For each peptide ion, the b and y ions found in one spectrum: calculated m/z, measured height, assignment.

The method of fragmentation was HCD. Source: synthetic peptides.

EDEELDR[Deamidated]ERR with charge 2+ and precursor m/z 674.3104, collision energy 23
175.119 10 y1
331.220 39 y2
366.691 3 y5^2+
423.233 15 y6^2+
487.754 12 y7^2+
503.162 2 b4
552.276 100 y8^2+
609.789 20 y9^2+
616.246 3 b5
617.348 30 y4
731.273 25 b6
1017.401 9 b8
1173.502 2 b9

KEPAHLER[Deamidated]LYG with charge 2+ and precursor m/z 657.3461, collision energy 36
239.103 100 y2
258.145 22 b2
282.150 8 b5^2+
338.692 7 b6^2+
352.187 7 y3
355.198 4 b3
403.214 34 b7^2+
426.235 7 b4
481.756 22 b8^2+
538.298 8 b9^2+
563.294 29 b5
676.378 19 b6
805.420 19 b7
962.505 9 b8
1056.547 1 y9
1075.589 9 b9

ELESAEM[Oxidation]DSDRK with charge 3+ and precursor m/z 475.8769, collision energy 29
147.113 19 y1
243.134 8 b2
303.214 20 y2
384.171 13 y6^2+
448.693 24 y7^2+
484.211 37 y8^2+
505.273 17 y4
527.727 100 y9^2+
592.248 44 y10^2+
620.300 18 y5
648.790 6 y11^2+
767.335 6 y6
896.378 7 y7

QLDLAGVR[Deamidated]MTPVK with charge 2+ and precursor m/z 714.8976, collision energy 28
147.113 20 y1
242.150 26 b2
343.234 46 y3
357.177 31 b3
444.282 14 y4
470.261 7 b4
541.298 6 b5
575.322 23 y5
697.388 43 b7
732.407 35 y6
831.476 6 y7
888.497 100 y8
959.534 82 y9
1072.618 24 y10
1187.645 67 y11

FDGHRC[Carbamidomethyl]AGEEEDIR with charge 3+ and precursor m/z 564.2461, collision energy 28
175.119 6 y1
263.103 9 b2
288.203 100 y2
387.161 4 b6^2+
403.230 4 y3
422.680 6 b7^2+
451.190 7 b8^2+
457.183 1 b4
515.712 15 b9^2+
532.273 6 y4
580.233 14 b10^2+
617.778 13 y10^2+
644.754 8 b11^2+
661.315 11 y5
686.307 8 y11^2+
702.268 84 b12^2+
714.818 60 y12^2+
772.331 45 y13^2+
773.315 4 b6
790.358 4 y6
844.352 2 b7
847.379 9 y7
901.373 3 b8
918.416 2 y8
1030.416 1 b9

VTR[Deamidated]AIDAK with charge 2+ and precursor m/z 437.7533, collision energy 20
147.113 7 y1
201.123 66 b2
218.150 62 y2
329.182 12 b6^2+
333.177 12 y3
337.695 18 y6^2+
358.208 10 b3
388.219 60 y7^2+
429.246 100 b4
446.261 14 y4
517.298 66 y5
542.330 3 b5
657.357 47 b6
674.383 63 y6
775.431 26 y7

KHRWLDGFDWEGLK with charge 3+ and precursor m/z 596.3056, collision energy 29
147.113 10 y1
260.197 1 y2
266.161 1 b2
317.218 13 y3
361.216 7 b5^2+
418.730 14 b6^2+
422.262 1 b3
446.261 5 y4
447.241 3 b7^2+
520.775 3 b8^2+
578.288 12 b9^2+
632.340 13 y5
671.328 5 b10^2+
721.426 1 b5
735.849 7 b11^2+
747.367 11 y6
761.378 17 y12^2+
764.360 17 b12^2+
820.902 15 b13^2+
829.907 100 y13^2+
836.453 1 b6
893.474 4 b7
894.436 4 y7
951.457 18 y8
1066.484 10 y9
1179.568 1 y10